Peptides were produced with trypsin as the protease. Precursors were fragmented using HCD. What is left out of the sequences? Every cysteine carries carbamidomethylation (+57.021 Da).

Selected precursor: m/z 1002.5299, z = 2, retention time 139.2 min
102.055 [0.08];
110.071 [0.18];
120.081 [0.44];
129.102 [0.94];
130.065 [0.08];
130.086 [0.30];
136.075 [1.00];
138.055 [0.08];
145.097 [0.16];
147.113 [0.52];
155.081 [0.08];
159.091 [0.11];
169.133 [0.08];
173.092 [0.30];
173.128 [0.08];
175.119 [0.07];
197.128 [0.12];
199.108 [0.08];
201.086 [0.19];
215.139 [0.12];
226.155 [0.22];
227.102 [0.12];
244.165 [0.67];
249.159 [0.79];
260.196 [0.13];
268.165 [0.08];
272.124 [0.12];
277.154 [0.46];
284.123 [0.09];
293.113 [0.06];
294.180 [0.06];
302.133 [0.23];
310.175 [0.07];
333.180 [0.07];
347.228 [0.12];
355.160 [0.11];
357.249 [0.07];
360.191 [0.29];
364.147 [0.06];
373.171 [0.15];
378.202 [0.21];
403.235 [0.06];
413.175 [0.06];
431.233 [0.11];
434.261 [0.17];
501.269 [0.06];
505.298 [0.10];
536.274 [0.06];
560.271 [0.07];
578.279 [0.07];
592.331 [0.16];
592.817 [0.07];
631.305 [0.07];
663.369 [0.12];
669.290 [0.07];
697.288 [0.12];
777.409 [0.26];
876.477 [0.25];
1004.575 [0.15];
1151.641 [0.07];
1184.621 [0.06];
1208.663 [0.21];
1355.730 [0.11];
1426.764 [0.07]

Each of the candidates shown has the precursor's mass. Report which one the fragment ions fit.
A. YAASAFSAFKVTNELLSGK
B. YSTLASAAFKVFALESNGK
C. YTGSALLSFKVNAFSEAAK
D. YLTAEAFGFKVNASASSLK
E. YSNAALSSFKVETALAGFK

D - YLTAEAFGFKVNASASSLK. A count of matched b and y ions gives 1 for A, 2 for B, 1 for C, 17 for D and 2 for E.

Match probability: 99%
Peaks accounted for: 136.075: imm Y, 129.102: y1-H2O, 249.159: a2, 147.113: y1, 277.154: b2, 120.081: imm F, 130.086: y1-NH3, 173.092: internal TA, 360.191: b3-H2O, 777.409: y8, 876.477: y9, 302.133: internal TAE, 378.202: b3, 1208.663: y12, 201.086: internal AE, 434.261: y4, 592.331: y6, 145.097: internal TA-CO, 1004.575: y10, 373.171: internal TAEA, 260.196: y2, 347.228: y3, 272.124: internal AEA, 215.139: internal LT, 197.128: internal LT-H2O, 663.369: y7, 431.233: b4-H2O, 1355.730: y13, 505.298: y5, 284.123: internal TAE-H2O, 102.055: imm E, 155.081: internal TA-H2O, 578.279: b5, 560.271: b5-H2O, 631.305: b6-H2O, 1151.641: y11, 1426.764: y14